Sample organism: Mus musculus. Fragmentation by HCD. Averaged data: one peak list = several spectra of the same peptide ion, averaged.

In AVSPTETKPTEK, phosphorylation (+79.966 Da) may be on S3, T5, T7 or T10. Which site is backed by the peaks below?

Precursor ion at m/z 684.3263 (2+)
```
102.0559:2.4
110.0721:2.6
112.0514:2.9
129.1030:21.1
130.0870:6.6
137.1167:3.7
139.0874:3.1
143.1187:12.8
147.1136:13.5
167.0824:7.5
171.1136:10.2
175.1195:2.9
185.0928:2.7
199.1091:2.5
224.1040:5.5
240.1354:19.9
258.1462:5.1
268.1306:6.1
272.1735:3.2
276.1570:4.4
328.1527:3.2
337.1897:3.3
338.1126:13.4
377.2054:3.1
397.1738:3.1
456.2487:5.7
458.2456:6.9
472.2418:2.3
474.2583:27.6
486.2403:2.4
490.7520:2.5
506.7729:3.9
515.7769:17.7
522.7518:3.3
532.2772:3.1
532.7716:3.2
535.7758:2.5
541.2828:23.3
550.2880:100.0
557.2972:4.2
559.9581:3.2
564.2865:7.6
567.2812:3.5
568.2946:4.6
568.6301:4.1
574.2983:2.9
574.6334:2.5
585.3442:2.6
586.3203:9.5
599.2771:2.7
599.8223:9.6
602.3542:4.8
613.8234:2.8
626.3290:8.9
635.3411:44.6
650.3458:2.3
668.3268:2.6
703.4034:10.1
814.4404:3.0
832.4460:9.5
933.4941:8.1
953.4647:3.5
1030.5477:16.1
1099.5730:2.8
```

The modification lies on S3, hence AVS[+79.9663]PTETKPTEK. The fragment evidence, b3 at 338.1126, y9(2+) at 515.7769 and y9 at 1030.5477, agrees with S3 but not with T5. The signal assigned to b3 at 338.1126, y9(2+) at 515.7769 and y9 at 1030.5477 is compatible with S3 and not with T7. Take y4 at 474.2583, y9(2+) at 515.7769 and y9 at 1030.5477: this evidence fits S3 and not T10.

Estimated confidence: high
Marked peaks:
y10-H3PO4(2+): 550.2880
parent-H3PO4(2+): 635.3411
y4: 474.2583
y1-H2O: 129.1030
b3-H3PO4: 240.1354
y9(2+): 515.7769
y9: 1030.5477
y1: 147.1136
b3: 338.1126
a2: 143.1187
b2: 171.1136
y6: 703.4034
y11-H3PO4(2+): 599.8223
y7: 832.4460
y8: 933.4941
y8-H2O(2+): 458.2456
y1-NH3: 130.0870
y4-H2O: 456.2487
y2-H2O: 258.1462
y5: 602.3542
y2: 276.1570
int. PTETK: 557.2972
y9-H2O(2+): 506.7729
b6-H3PO4: 567.2812
b4-H3PO4: 337.1897
int. PTE: 328.1527
y3: 377.2054
y7-H2O: 814.4404
y10-H3PO4: 1099.5730
y10(2+): 599.2771
b7-H3PO4: 668.3268
int. PT: 199.1091
Imm-E: 102.0559